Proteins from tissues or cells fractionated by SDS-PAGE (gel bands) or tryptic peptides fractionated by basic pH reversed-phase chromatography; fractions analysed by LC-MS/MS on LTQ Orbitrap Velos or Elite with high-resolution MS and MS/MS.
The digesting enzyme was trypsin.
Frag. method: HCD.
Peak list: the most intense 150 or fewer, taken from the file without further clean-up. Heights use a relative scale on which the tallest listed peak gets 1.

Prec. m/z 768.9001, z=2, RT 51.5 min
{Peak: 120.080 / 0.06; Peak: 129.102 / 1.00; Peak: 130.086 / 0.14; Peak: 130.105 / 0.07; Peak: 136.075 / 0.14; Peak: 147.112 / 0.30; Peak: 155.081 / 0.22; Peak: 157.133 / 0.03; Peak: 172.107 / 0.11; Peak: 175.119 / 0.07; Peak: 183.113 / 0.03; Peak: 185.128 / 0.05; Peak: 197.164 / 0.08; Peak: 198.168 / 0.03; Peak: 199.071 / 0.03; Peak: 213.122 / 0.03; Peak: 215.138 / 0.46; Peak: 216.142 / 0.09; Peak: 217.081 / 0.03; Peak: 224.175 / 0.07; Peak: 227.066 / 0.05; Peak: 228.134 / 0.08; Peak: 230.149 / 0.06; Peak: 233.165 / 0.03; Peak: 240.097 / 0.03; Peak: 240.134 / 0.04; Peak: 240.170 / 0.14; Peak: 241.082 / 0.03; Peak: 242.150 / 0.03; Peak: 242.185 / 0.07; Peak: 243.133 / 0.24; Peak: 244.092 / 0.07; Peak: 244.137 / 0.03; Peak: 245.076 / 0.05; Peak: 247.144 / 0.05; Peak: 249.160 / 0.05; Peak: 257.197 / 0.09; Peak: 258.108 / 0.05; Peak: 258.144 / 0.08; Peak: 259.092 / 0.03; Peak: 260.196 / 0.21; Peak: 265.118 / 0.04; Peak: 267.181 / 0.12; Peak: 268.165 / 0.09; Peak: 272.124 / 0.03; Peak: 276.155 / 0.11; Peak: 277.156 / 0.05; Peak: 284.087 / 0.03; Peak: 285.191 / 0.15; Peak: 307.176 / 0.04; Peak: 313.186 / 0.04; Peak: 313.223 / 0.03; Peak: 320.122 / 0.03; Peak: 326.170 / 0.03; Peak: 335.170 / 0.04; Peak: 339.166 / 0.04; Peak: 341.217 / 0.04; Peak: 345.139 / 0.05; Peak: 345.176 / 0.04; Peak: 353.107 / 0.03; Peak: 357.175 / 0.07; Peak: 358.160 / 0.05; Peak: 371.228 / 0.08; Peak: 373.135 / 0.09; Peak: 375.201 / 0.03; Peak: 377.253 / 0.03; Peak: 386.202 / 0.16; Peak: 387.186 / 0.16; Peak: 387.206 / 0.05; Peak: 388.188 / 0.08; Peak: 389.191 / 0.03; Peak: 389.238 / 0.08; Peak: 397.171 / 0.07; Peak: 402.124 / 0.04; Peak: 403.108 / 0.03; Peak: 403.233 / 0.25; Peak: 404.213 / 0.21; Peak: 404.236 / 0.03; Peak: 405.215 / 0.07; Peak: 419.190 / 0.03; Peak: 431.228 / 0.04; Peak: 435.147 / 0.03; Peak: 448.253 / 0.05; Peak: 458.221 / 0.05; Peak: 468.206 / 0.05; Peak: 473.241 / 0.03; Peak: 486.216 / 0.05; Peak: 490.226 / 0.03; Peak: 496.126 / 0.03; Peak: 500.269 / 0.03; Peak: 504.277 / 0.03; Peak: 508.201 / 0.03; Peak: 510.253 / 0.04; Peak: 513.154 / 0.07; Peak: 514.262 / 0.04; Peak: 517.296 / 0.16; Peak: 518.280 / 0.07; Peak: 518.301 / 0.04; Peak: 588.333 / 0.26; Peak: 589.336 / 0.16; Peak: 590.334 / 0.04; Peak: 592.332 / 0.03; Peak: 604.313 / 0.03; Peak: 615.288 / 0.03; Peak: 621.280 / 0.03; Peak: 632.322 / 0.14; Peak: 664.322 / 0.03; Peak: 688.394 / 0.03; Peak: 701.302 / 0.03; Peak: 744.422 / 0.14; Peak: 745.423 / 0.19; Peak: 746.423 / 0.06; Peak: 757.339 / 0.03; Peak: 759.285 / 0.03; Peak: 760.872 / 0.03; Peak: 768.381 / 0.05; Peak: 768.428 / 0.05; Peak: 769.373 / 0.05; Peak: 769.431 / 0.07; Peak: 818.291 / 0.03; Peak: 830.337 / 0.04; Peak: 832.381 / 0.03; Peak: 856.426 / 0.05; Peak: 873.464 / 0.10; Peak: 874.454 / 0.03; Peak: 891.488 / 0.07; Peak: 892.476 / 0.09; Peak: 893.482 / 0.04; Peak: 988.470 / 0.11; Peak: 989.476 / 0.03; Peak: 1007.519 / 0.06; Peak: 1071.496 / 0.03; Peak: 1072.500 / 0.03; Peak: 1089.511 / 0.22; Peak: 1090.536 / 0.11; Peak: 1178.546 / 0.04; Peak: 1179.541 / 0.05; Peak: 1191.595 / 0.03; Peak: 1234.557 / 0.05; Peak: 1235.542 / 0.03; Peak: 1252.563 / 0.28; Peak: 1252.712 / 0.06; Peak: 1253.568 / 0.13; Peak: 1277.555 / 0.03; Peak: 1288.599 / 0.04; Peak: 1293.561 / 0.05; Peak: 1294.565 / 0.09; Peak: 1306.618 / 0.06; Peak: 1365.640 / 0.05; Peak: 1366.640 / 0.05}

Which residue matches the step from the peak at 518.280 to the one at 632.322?
The difference is 114.042, which corresponds to asparagine (N), residue mass 114.043.

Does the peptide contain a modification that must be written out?
Reportable modification: yes; carbamylation on the N-terminus.

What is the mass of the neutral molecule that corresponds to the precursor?
It is 1535.786 Da, since (m/z − 1.00728) × 2 gives that value.

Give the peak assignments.
y1 (147.11), y2 (260.20), y3 (389.24), y4 (518.28), y5 (632.32), y7 (873.46), b1 (172.11), b2 (285.19), b3 (448.25), b5 (664.32), y1-H2O (129.10), y1-NH3 (130.09), y2-H2O (242.19), y3-H2O (371.23), y4-H2O (500.27), b2-H2O (267.18), b2-NH3 (268.17), b3-NH3 (431.23), a2 (257.20), int. TDQ (345.14), int. DQL (357.18), int. NEE (373.14), int. TDQL (458.22), int. LNEE (486.22), int. YTDQ (508.20), Y immonium (136.08), y1-H2O iso1 (130.11)

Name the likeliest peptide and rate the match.
[Carbamyl]-KIYTDQLNEEIK (confidence 0.99)

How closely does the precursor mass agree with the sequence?
Error +1.6 ppm vs. calculated m/z 768.8988.

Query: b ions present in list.
b1, b2, b3 and b5.